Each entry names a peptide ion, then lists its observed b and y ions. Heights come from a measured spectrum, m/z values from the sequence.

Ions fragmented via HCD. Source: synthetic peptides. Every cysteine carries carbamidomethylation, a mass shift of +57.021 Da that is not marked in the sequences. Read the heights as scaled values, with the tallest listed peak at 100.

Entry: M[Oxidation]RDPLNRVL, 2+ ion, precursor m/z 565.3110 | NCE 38
132.102 [4.8] y1
231.170 [3.7] y2
304.144 [2.1] b2
356.229 [5.3] y6++
387.271 [3.4] y3
419.171 [20.1] b3
450.229 [9.7] b7++
491.793 [11.4] y8++
501.314 [7.8] y4
614.398 [3.8] y5
629.308 [6.6] b5
711.451 [100.0] y6
743.350 [1.5] b6
826.478 [17.4] y7

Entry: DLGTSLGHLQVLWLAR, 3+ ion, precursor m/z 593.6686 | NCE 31
175.119 [3.7] y1
229.118 [17.4] b2
246.156 [3.5] y2
273.163 [0.4] y4++
286.140 [4.3] b3
329.705 [0.5] y5++
359.240 [5.9] y3
387.187 [1.8] b4
511.767 [0.3] b10++
545.319 [13.7] y4
561.301 [0.2] b11++
568.340 [11.3] y9++
587.304 [0.2] b6
596.851 [12.1] y10++
653.393 [7.8] y11++
658.404 [11.6] y5
696.909 [21.2] y12++
747.433 [13.6] y13++
757.472 [9.2] y6
767.425 [15.1] b14++
775.944 [100.0] y14++
781.384 [0.2] b8
832.486 [0.3] y15++
885.531 [16.5] y7
998.615 [14.0] y8
1022.527 [1.2] b10
1121.595 [0.9] b11
1135.673 [2.9] y9
1192.695 [6.8] y10
1305.779 [1.0] y11
1392.811 [0.2] y12

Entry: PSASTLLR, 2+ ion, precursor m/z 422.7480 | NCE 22
175.119 [6.3] y1
185.092 [40.8] b2
256.129 [11.6] b3
288.203 [3.5] y2
343.161 [6.0] b4
374.222 [0.3] y7++
401.287 [5.6] y3
444.209 [1.3] b5
502.335 [13.2] y4
557.293 [1.8] b6
589.367 [34.4] y5
660.404 [80.9] y6
670.377 [1.7] b7
747.436 [100.0] y7

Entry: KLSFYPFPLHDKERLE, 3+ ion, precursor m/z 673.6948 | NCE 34
148.060 [54.7] y1
242.186 [23.3] b2
261.145 [13.3] y2
329.218 [5.5] b3
368.705 [6.0] b6++
417.246 [14.4] y3
463.738 [60.1] y7++
476.287 [5.2] b4
520.280 [6.6] y8++
546.288 [12.7] y4
547.308 [3.3] b9++
568.807 [100.0] y9++
639.350 [28.5] b5
642.341 [23.5] y10++
674.383 [74.7] y5
690.867 [77.2] y11++
737.398 [9.7] b12++
772.399 [49.3] y12++
789.410 [55.0] y6
845.933 [7.4] y13++
883.471 [26.0] b7
889.449 [40.8] y14++
926.469 [45.7] y7
945.991 [43.3] y15++
1039.553 [11.1] y8
1093.608 [5.1] b9
1136.606 [60.0] y9
1283.674 [8.7] y10
1380.727 [26.7] y11